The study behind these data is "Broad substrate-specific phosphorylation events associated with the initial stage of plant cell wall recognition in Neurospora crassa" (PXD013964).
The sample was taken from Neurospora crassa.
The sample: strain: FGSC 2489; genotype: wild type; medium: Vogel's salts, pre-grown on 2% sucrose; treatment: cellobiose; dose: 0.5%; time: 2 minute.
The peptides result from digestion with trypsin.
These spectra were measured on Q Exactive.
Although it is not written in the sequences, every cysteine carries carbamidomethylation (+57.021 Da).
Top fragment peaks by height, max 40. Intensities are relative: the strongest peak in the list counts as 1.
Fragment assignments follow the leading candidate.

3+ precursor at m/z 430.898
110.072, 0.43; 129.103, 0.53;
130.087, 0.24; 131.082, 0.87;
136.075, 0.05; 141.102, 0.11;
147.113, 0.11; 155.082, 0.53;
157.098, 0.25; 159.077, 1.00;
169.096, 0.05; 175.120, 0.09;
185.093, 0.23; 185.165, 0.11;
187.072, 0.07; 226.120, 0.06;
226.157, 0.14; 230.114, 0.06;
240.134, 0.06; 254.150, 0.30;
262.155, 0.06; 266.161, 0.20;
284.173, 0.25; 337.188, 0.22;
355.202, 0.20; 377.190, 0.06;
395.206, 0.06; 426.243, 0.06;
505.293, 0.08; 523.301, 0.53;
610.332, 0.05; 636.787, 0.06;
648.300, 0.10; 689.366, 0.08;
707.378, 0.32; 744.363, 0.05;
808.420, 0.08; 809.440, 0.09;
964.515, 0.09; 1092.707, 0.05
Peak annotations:
mz,ion
147.11,y1
284.17,y2
355.20,y3
426.24,y4
523.30,y5
262.16,y5(2+)
610.33,y6
707.38,y7
808.42,y8
964.52,y10
159.08,b2
230.11,b3
129.10,y1-18
130.09,y1-17
266.16,y2-18
689.37,y7-18
131.08,a2
141.10,int(AP-28)
155.08,int(PG)
157.10,int(GV)
169.10,int(AP)
185.09,int(PS)
226.12,int(APG)
240.13,int(AAP)
254.15,int(PGV)
110.07,Imm-H
Ranked matches:
* SAAPGVTPSPAAHK (99%)
Chemical formula: C56H91N17O18
Calculated mass: 1289.6728 Da
Neutral mass: 1289.672 Da